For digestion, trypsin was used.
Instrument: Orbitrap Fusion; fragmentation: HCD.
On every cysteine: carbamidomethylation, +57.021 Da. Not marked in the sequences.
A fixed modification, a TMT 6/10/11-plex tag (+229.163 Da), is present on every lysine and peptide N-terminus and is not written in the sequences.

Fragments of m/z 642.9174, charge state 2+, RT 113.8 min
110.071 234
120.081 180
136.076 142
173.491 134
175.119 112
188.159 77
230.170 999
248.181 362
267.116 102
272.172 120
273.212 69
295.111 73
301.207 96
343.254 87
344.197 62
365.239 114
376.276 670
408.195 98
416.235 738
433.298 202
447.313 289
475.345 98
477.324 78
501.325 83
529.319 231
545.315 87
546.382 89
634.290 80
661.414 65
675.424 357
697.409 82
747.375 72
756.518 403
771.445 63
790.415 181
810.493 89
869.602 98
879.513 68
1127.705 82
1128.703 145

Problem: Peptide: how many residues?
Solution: Residues: 8.

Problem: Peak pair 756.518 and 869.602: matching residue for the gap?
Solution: Spacing 113.084 -> leucine or isoleucine (L/I), residue mass 113.084.

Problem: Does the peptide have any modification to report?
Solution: No modification to report.

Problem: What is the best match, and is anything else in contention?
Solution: ADIPALVK
Conf.: secure, 99%

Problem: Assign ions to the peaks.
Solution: [(230.170, "whole tag"), (273.212, "a1"), (301.207, "b1"), (376.276, "y1"), (416.235, "b2"), (475.345, "y2"), (501.325, "a3"), (529.319, "b3"), (697.409, "b5"), (756.518, "y5"), (810.493, "b6"), (869.602, "y6")]

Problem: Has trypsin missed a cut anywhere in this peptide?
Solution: No site was missed.

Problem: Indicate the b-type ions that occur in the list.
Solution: b1, b2, b3, b5 and b6.

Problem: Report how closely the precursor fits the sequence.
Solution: From the calculated m/z, 642.9182, an error of -1.3 ppm follows.

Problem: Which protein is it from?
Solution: Hydroxyacid-oxoacid transhydrogenase, mitochondrial (A0A8D1VXQ2), residues 477 to 484; the same sequence is also encoded elsewhere (other genes: 6).